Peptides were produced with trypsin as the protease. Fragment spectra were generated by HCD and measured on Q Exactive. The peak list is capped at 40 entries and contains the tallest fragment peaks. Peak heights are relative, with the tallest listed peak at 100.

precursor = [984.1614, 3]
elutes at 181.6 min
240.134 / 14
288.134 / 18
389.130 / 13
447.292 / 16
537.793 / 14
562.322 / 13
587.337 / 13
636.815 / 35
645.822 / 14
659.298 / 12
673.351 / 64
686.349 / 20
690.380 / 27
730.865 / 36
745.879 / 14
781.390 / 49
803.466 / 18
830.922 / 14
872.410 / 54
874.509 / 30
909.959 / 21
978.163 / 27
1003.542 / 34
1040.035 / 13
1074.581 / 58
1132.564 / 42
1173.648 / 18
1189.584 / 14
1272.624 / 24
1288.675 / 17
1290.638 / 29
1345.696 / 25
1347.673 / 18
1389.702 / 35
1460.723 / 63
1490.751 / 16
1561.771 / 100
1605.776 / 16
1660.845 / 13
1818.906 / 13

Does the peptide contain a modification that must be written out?
Yes. Modification entry: deamidation on N15.

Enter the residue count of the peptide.
It contains 28 residues.

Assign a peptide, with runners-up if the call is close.
KQTGEDNVLFGTVTN[Deamidated]GDVAEAIQDATKK
Confidence: almost certain

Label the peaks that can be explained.
447.292 (y4); 562.322 (y5); 690.380 (y6); 803.466 (y7); 1003.542 (y9); 1074.581 (y10); 537.793 (y10^2); 1173.648 (y11); 1288.675 (y12); 1345.696 (y13); 673.351 (y13^2); 1460.723 (y14); 730.865 (y14^2); 1561.771 (y15); 781.390 (y15^2); 1660.845 (y16); 830.922 (y16^2); 1818.906 (y18); 909.959 (y18^2); 1040.035 (y20^2); 659.298 (b6); 872.410 (b8); 1132.564 (b10); 1189.584 (b11); 1290.638 (b12); 645.822 (b12^2); 1389.702 (b13); 1490.751 (b14); 745.879 (b14^2); 1605.776 (b15); 240.134 (b2-NH3); 1272.624 (b12-H2O); 636.815 (b12-H2O^2); 686.349 (b13-H2O^2); 978.163 (precursor-H2O^3); 389.130 (internal TN[Deamidated]GD)